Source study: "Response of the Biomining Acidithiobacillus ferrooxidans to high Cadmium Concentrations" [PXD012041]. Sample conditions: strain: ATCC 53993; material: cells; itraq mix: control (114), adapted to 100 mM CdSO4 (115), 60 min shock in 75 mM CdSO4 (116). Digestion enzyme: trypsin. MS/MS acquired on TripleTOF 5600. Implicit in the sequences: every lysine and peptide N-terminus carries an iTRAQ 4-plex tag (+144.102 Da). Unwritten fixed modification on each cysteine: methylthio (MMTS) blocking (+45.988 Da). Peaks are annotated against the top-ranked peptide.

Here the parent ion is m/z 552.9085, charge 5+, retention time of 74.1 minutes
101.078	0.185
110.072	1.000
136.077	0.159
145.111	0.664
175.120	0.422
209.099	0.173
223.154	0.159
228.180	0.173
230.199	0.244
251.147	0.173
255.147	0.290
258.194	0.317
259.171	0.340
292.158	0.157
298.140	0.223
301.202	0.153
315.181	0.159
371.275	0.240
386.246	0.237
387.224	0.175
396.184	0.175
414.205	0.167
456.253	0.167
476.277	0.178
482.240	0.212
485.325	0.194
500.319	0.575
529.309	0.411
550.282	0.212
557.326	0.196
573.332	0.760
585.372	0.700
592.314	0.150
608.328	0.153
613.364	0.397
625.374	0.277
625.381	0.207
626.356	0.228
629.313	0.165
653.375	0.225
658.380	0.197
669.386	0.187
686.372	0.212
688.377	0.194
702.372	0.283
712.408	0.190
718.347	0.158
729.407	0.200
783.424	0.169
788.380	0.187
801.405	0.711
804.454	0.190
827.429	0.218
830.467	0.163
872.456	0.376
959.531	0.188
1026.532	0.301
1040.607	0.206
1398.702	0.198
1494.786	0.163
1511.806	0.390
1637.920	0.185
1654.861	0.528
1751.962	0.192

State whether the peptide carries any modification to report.
No reportable modification.

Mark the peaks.
175.120 (y(1)), 476.277 (y(4)), 573.332 (y(5)), 702.372 (y(6)), 258.194 (b(1)), 371.275 (b(2)), 500.319 (b(3)), 686.372 (b(5)), 801.405 (b(6)), 872.456 (b(7)), 230.199 (a(1)), 110.072 (imm(H)), 136.077 (imm(Y))

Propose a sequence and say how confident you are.
* LLEGEDAHLTQYKKEPVTTR: near certain, 99%

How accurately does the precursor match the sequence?
By calculation the m/z is 552.9109, which means an error of -4.4 ppm.

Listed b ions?
b1, b2, b3, b5, b6 and b7.

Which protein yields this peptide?
Keratin, type I cytoskeletal 17 (KRT17, Q04695, Homo sapiens), residues 387 to 406.

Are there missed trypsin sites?
2 found, after K13 and K14.